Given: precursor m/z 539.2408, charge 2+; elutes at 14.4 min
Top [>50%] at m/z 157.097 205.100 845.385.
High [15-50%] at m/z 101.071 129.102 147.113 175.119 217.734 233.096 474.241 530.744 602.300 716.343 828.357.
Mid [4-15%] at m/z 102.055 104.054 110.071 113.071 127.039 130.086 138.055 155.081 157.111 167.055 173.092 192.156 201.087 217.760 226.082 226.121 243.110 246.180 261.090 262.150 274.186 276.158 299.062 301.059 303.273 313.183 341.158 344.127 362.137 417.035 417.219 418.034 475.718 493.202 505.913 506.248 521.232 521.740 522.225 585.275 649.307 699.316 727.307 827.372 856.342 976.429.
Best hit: TMENQGNQR
Assignment confidence: high, 99%
Next best: -
Molecular formula: C40H68N16O17S; Theoretical neutral mass: 1076.4669 Da; Share of listed intensity explained: 54%; Cleavages seen: 7 of 8; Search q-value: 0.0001; From protein: Ran-binding protein 6 (RANBP6, O60518); Position in protein: 457-465; Species: Homo sapiens
Peaks accounted for: 205.100 [a2] | 845.385 [y7] | 716.343 [y6] | 474.241 [y4] | 233.096 [b2] | 175.119 [y1] | 602.300 [y5] | 101.071 [immonium Q] | 828.357 [y7-NH3] | 699.316 [y6-NH3] | 102.055 [immonium E] | 585.275 [y5-NH3] | 362.137 [b3] | 261.090 [internal ME] | 827.372 [y7-H2O] | 976.429 [y8] | 243.110 [internal NQ] | 344.127 [b3-H2O] | 104.054 [immonium M] | 417.219 [y3]

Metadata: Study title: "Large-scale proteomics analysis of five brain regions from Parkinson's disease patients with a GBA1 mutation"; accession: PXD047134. The sample was sourced from Homo sapiens. Tissue lysed in 5% SDS, S-Trap digestion with trypsin, nanoUPLC C18 (T3 HSS) 150 min gradient, Q Exactive HFX, data-dependent acquisition Top20. Sample conditions: material: brain tissue; clinical group: idiopathic Parkinson's disease. The protease used was trypsin. The spectra were recorded with HCD fragmentation.